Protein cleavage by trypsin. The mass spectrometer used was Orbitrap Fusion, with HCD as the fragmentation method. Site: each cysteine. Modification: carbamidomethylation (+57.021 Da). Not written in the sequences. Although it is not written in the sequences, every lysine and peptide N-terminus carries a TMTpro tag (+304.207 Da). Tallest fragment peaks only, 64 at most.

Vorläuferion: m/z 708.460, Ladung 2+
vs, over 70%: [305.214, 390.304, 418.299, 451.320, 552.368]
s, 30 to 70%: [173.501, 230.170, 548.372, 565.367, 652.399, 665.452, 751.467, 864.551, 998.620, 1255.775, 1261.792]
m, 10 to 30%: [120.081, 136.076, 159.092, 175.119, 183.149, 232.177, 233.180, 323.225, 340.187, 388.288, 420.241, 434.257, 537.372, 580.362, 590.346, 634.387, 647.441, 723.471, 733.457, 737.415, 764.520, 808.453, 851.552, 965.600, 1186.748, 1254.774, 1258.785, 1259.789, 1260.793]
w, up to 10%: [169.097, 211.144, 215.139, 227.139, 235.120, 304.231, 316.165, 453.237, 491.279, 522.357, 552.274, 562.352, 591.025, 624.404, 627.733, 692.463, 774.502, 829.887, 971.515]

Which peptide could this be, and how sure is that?
IFSVITK (confident)

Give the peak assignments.
immonium F	120.081
internal IT	215.139
cleaved tag	305.214
a1	390.304
b1	418.299
y1	451.320
a2	537.372
y2	552.368
b2	565.367
a3	624.404
b3-H2O	634.387
y3-H2O	647.441
b3	652.399
y3	665.452
a4	723.471
b4-H2O	733.457
b4	751.467
y4	764.520
y5	851.552
b5	864.551
b6	965.600
y6	998.620

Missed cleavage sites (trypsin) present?
No site was missed.